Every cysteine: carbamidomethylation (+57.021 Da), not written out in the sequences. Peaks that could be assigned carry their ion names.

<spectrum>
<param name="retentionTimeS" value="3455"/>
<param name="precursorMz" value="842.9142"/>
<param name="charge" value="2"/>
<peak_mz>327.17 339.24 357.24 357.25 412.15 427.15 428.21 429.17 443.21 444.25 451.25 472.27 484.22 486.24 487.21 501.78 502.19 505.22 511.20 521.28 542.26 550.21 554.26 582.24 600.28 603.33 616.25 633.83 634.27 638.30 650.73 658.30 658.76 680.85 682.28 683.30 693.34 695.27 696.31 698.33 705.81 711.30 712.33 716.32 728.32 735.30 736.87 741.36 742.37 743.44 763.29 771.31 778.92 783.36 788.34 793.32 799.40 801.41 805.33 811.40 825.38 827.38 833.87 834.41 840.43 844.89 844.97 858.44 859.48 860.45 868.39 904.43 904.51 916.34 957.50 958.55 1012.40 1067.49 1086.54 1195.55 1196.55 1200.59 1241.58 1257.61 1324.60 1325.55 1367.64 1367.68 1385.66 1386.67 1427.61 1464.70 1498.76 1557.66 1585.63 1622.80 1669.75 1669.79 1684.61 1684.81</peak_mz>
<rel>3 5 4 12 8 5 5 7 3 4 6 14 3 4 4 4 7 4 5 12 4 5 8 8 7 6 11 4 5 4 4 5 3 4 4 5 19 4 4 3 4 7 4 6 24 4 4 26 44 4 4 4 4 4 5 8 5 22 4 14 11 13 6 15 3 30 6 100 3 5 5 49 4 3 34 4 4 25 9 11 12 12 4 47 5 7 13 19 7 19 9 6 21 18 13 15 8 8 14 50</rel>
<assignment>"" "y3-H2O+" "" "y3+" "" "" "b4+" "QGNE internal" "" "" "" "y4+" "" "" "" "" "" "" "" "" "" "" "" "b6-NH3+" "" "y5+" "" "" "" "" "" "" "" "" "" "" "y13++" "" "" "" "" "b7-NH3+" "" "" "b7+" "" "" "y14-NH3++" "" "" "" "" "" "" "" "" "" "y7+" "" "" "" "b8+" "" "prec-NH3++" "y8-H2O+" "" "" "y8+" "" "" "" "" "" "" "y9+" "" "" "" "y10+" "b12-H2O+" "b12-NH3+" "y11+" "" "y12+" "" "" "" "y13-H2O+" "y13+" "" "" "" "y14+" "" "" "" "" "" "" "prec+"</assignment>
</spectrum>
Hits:
1) DALQGNEVGPTMDPIK - very high
Modifications: none
Chemical formula: C71H117N19O26S
Explained intensity: 47%
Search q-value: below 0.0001
Observed mass: 1683.814 Da
Stretches of unproven order: D1-A2, P10-T11, P14-K16
Probably mixed in: ASAEEQYYGYAGAFR, 2+, precursor 841.87. Ions: 521.28 (y5+) | 616.25 (b6+) | 904.43 (y8+) | 1067.49 (y9+)

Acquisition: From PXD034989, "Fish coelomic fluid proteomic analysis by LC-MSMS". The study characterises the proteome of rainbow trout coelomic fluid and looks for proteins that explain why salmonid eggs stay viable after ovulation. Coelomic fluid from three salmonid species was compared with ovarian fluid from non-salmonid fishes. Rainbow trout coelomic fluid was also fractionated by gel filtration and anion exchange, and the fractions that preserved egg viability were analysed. The proteins were cleaved with trypsin. MS used: timsTOF Pro.